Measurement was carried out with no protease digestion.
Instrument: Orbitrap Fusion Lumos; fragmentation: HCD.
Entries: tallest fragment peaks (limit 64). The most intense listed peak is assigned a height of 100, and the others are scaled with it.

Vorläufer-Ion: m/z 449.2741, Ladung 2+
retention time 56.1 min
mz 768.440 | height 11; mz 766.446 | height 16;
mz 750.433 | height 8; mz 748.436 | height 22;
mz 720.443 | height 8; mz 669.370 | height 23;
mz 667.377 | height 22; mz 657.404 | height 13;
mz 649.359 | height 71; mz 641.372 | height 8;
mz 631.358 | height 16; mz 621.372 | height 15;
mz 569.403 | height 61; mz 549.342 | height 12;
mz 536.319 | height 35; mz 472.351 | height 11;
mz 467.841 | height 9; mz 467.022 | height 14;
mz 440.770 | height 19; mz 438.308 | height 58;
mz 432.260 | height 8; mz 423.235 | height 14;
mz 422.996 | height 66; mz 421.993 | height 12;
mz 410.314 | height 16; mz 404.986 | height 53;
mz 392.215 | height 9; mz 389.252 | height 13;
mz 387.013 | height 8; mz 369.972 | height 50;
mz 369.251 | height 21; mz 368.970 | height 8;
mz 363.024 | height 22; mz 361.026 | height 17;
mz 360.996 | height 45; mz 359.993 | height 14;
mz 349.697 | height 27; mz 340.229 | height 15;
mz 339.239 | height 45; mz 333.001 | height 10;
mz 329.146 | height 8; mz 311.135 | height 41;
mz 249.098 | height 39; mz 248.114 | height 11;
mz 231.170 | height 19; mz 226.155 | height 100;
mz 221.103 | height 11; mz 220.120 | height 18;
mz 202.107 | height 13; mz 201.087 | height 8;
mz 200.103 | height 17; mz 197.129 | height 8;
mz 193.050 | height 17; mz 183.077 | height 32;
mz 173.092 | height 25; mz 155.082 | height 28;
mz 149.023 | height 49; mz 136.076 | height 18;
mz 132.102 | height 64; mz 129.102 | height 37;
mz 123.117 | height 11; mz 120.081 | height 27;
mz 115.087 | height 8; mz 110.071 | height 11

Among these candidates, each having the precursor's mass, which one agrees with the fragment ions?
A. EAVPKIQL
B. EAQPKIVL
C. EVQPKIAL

B (EAQPKIVL).

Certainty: 95%
Ions assigned:
| m/z | ion |
|---|---|
| 132.102 | y1 |
| 231.170 | y2 |
| 472.351 | y4 |
| 569.403 | y5 |
| 201.087 | b2 |
| 329.146 | b3 |
| 667.377 | b6 |
| 766.446 | b7 |
| 183.077 | b2-H2O |
| 311.135 | b3-H2O |
| 748.436 | b7-H2O |
| 173.092 | a2 |
| 339.239 | int. PKI |
| 438.308 | int. PKIV |